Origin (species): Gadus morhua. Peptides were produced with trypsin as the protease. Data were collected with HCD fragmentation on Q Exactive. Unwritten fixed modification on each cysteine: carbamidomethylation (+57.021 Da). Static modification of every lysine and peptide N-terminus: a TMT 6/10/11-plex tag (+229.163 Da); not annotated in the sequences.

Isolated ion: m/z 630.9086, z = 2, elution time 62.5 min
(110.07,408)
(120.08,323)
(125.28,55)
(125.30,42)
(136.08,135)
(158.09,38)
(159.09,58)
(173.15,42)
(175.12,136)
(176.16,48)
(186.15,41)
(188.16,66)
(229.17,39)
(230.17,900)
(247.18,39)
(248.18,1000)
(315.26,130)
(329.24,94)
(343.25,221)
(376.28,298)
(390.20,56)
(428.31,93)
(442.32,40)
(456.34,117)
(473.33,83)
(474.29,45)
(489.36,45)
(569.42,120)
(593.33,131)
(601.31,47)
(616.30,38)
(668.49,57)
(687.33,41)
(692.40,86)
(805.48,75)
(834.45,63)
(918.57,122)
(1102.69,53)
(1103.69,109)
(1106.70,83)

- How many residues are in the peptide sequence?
  The peptide is 7 residues long.

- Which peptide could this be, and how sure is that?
  ILLVGCK, very high, 99%

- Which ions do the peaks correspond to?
  intact tag (230.17) | a1 (315.26) | b1 (343.25) | y1 (376.28) | b2 (456.34) | b3 (569.42) | y3 (593.33) | b4 (668.49) | y4 (692.40) | y5 (805.48) | y6 (918.57)

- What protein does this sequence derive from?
  Rho-related GTP-binding protein RhoE (RND3, A0A8C5A794), residues 136 to 142.

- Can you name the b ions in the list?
  b1, b2, b3 and b4.

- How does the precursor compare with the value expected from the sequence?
  Taking 630.9093 as the calculated m/z, the error equals -1.2 ppm.